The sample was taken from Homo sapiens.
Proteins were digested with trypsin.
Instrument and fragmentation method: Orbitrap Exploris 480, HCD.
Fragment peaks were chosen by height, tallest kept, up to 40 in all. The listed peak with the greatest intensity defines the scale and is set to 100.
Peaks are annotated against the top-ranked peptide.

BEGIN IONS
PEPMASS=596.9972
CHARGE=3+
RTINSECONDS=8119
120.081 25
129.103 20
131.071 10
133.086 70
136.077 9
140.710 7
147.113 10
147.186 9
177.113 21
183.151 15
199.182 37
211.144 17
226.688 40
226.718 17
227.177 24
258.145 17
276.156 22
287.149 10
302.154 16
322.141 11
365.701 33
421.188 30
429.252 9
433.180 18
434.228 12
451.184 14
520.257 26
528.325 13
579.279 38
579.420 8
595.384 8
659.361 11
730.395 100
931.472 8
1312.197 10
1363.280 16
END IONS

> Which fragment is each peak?
y1-H2O (129.103), y1 (147.113), a2 (199.182), b2 (227.177), internal-AMV (302.154), y6++ (365.701), y3 (421.188), b4 (429.252), y4 (520.257), b5 (528.325), b6 (659.361), y6 (730.395)

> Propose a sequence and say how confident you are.
LLAMVMVTTVPLVC(+57.02)NK (confidence 99%)

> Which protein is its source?
Nucleolar pre-ribosomal-associated protein 1 (URB1, O60287), residues 422 to 437.

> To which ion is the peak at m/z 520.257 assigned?
m/z 520.257 is labelled y4, which refers to the last 4 residues (VCNK), charge 1+.

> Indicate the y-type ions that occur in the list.
y1, y3, y4 and y6.

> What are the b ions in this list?
b2, b4, b5 and b6.